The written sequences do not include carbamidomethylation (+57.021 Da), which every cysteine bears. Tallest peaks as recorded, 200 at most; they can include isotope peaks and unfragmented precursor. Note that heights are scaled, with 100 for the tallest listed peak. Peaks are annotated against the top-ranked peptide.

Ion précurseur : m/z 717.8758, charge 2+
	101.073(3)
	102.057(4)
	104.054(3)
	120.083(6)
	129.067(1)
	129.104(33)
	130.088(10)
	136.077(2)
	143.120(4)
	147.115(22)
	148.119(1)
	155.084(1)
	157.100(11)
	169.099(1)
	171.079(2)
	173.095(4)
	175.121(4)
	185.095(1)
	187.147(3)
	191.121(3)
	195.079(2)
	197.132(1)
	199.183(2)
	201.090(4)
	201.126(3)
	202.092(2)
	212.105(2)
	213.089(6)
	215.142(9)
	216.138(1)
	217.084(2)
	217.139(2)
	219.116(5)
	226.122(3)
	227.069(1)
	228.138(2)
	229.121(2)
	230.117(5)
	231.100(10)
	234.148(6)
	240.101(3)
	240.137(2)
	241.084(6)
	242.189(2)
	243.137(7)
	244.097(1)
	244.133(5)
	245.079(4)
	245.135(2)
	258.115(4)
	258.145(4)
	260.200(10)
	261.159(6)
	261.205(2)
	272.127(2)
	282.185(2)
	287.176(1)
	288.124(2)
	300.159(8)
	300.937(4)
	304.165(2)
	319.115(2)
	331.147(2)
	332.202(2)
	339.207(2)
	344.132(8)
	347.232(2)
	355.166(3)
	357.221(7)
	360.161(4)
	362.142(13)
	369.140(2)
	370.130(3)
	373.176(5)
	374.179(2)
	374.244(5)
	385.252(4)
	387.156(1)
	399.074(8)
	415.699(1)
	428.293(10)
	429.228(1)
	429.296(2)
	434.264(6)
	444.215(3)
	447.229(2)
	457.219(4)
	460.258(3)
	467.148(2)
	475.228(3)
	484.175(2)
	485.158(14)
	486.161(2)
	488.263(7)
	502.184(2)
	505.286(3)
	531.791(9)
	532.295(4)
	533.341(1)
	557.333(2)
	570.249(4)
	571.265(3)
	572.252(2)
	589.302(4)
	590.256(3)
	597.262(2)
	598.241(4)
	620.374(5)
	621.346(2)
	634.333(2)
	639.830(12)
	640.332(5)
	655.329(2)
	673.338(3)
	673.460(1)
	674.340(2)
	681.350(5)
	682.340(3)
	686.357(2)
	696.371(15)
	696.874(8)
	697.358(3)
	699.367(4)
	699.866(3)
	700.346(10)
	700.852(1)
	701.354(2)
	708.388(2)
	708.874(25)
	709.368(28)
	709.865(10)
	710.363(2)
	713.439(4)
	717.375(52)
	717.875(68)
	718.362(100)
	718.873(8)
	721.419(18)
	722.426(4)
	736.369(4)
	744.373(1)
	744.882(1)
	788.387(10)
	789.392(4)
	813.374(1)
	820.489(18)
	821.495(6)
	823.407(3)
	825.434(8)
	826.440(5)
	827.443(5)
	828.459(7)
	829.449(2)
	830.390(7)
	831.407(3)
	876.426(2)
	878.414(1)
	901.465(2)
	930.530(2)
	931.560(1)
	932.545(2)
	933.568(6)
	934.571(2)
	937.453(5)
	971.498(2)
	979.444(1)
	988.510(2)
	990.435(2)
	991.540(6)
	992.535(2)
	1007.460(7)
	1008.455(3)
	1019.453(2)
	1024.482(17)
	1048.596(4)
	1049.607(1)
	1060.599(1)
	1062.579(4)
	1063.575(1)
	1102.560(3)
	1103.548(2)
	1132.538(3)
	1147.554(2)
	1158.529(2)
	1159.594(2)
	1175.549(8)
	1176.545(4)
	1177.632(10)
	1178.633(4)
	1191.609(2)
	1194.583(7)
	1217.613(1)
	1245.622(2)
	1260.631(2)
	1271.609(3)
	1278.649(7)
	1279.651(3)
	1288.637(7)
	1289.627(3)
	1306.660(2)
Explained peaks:
147.12: y1 +K
234.15: y2 +S
347.23: y3 +L
434.26: y4 +S
533.34: y5 +V
620.37: y6 +S
721.42: y7 +T
820.49: y8 +V
933.57: y9 +I
1048.60: y10 +D
1177.63: y11 +E
258.12: b2 +QE
387.16: b3 +E
502.18: b4 +D
1288.64: b12
129.10: y1-H2O
130.09: y1-NH3
216.14: y2-H2O
240.10: b2-H2O
241.08: b2-NH3
369.14: b3-H2O
370.13: b3-NH3
484.18: b4-H2O
485.16: b4-NH3
597.26: b5-H2O
598.24: b5-NH3
1271.61: b12-NH3
101.07: a1
230.12: a2
708.87: precursor-H2O^2+
709.37: precursor-NH3^2+
717.88: precursor^2+
102.06: imm(E)
148.12: y1 iso1
486.16: b4-NH3 iso1
709.87: precursor-NH3^2+ iso1
710.36: precursor-NH3^2+ iso2
722.43: y7 iso1
821.50: y8 iso1
934.57: y9 iso1
1049.61: y10 iso1
1178.63: y11 iso1
Possible sequences:
- QEEDIVTSVSLSK - 90%
PTMs: none | Matched intensity: 33% | Backbone bonds with an ion: 11 of 12 | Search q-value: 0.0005 | Measured neutral mass: 1433.737 Da | Order taken from the database: Q1-E2

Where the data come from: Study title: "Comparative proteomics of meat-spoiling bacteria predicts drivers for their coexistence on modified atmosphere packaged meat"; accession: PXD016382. Sample details: material: bacterial cells; medium: meat simulation medium; time: exponential growth phase. The proteins underwent trypsin digestion. MS/MS on Q Exactive HF-X, fragmentation by HCD.